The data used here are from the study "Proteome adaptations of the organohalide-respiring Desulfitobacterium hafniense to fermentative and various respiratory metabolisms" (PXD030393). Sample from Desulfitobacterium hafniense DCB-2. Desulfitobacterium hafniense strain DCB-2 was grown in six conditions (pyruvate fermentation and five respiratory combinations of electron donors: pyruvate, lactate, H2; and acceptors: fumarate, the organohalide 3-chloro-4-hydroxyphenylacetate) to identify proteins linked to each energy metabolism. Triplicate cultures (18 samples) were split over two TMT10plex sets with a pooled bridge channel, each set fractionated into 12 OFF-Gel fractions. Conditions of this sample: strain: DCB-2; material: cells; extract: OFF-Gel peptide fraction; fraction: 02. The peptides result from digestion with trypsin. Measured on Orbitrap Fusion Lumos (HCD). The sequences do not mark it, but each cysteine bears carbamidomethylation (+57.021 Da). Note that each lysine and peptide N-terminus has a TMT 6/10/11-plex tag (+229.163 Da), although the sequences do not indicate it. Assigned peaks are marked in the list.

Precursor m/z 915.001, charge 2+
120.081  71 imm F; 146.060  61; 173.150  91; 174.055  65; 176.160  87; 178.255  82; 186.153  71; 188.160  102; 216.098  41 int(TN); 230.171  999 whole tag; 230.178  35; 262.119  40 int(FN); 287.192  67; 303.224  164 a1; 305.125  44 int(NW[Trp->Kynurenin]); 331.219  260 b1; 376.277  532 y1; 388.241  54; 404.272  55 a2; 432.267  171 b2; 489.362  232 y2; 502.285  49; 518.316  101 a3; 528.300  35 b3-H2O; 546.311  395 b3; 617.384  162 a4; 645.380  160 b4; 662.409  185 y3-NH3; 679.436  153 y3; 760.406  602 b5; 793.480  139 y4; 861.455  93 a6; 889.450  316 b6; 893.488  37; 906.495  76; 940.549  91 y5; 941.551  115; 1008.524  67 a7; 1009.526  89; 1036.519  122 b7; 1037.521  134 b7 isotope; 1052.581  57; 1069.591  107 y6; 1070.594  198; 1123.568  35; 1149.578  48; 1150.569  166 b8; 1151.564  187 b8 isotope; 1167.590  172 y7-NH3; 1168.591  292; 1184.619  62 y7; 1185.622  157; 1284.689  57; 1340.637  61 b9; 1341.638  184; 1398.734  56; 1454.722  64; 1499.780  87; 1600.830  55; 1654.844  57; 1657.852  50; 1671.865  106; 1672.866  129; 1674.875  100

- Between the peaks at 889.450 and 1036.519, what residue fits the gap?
  The gap equals 147.069 and corresponds to phenylalanine (F), which has a residue mass of 147.068.

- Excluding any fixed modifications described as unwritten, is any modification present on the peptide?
  Yes, the peptide has oxidation to kynurenine on W9.

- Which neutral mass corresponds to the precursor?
  Result 1827.987 Da; calc: (m/z − 1.00728) × 2.

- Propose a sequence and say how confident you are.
  TTNVDEFNW[Trp->Kynurenin]LK (prob. 90%)

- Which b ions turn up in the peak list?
  b1, b2, b3, b4, b5, b6, b7, b8 and b9.

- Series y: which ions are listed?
  y1, y2, y3, y4, y5, y6 and y7.

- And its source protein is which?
  NADH-quinone oxidoreductase subunit K (nuoK, B8FRK0), residues 99 to 109.

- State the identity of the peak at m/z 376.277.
  For m/z 376.277, the assignment is y1: the last residue (K), charge 1+.